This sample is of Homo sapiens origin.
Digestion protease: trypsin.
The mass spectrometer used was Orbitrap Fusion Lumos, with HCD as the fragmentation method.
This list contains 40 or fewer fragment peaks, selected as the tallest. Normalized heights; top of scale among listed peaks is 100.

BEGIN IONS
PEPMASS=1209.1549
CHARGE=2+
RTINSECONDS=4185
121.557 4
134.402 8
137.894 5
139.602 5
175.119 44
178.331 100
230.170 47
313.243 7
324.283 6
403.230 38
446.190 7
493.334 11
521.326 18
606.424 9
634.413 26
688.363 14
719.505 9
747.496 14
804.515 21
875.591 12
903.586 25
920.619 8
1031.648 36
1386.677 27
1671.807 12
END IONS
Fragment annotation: 175.119 (y1+), 230.170 (cleaved tag), 403.230 (y3+), 493.334 (a2+), 521.326 (b2+), 606.424 (a3+), 634.413 (b3+), 688.363 (y6+), 719.505 (a4+), 747.496 (b4+), 804.515 (b5+), 875.591 (a6+), 903.586 (b6+), 1031.648 (b7+), 1386.677 (y13+)
Sequences that fit:
  K(tmt)YLLGVQPAWGSAEAVDIDR (strong)
  (tmt)-KYLLGVQPAWGSAEAVDIDR (very weak)
These differ only in where the modification sits.
Modified residues: a TMT 6/10/11-plex tag on K1
Elemental formula: C107[13C]4H174N27[15N]O32
Precursor mass error: -0.0 ppm
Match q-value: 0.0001
Stretches of unproven order: K1-Y2, P8-E14, A15-D17, I18-D19